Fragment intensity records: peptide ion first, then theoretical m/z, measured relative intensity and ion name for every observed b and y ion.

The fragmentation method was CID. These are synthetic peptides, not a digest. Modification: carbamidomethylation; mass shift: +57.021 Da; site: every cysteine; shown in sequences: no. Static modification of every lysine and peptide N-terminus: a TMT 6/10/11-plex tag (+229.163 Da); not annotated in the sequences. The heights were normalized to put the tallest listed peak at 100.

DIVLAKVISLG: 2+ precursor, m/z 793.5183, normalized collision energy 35
(345.197, 87) [b1]
(458.281, 11) [b2]
(515.347, 1) [y8²⁺]
(549.868, 22) [b6²⁺]
(557.350, 11) [b3]
(564.881, 2) [y9²⁺]
(599.402, 52) [b7²⁺]
(621.423, 2) [y10²⁺]
(655.944, 91) [b8²⁺]
(670.434, 10) [b4]
(699.460, 42) [b9²⁺]
(741.471, 15) [b5]
(756.002, 43) [b10²⁺]
(845.566, 7) [y6]
(916.603, 11) [y7]
(1029.687, 12) [y8]
(1128.755, 13) [y9]
(1197.797, 2) [b7]
(1241.839, 100) [y10]
(1310.881, 5) [b8]

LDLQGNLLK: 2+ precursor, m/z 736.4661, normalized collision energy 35
(343.254, 14) [b1]
(376.276, 39) [y1]
(458.281, 100) [b2]
(489.360, 25) [y2]
(571.365, 24) [b3]
(602.444, 14) [y3]
(699.424, 39) [b4]
(716.487, 9) [y4]
(756.445, 10) [b5]
(773.508, 44) [y5]
(870.488, 16) [b6]
(901.567, 25) [y6]
(983.572, 26) [b7]
(1014.651, 78) [y7]
(1096.656, 35) [b8]
(1129.678, 29) [y8]

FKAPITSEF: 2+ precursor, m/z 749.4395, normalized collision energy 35
(377.239, 3) [b1]
(451.797, 5) [b4²⁺]
(508.339, 36) [b5²⁺]
(558.863, 31) [b6²⁺]
(602.379, 28) [b7²⁺]
(666.900, 100) [b8²⁺]
(693.345, 7) [y6]
(734.497, 10) [b2]
(764.383, 1) [y7]
(805.534, 15) [b3]
(1015.670, 8) [b5]
(1116.718, 4) [b6]
(1121.640, 7) [y8]
(1203.750, 1) [b7]